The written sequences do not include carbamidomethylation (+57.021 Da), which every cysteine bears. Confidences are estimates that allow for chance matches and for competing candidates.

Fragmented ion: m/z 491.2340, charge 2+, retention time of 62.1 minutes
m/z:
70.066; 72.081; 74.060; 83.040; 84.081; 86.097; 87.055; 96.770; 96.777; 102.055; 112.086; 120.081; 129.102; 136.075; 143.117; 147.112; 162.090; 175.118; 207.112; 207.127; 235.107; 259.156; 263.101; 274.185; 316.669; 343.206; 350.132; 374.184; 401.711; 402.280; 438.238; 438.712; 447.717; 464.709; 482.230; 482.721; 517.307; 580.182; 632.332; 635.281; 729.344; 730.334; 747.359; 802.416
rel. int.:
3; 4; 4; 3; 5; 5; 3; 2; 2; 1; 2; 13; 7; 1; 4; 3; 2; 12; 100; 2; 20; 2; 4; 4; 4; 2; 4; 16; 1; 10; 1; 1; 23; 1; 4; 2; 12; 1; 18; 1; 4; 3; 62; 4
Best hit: SFDDDKVR (prob. 99%)
PTMs: none | Termini: one end was not made by the enzyme
Peak labels: 72.08: imm(V) | 84.08: imm(K-NH3) | 112.09: imm(R-NH3) | 120.08: imm(F) | 175.12: y1 | 207.11: a2 | 235.11: b2 | 259.16: y4^2 | 263.10: int(FD) | 274.19: y2 | 316.67: y5^2 | 350.13: b3 | 374.18: y6^2 | 402.28: y3 | 438.71: y7-H2O^2 | 447.72: y7^2 | 482.23: precursor-H2O^2 | 482.72: precursor-NH3^2 | 517.31: y4 | 580.18: b5 | 632.33: y5 | 729.34: y6-H2O | 730.33: y6-NH3 | 747.36: y6

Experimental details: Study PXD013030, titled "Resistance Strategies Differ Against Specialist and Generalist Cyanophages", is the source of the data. The sample: organism: Synechococcus; treatment: cyanophage infection. Digestion of the proteins employed trypsin. Which instrument and fragmentation? Q Exactive and HCD.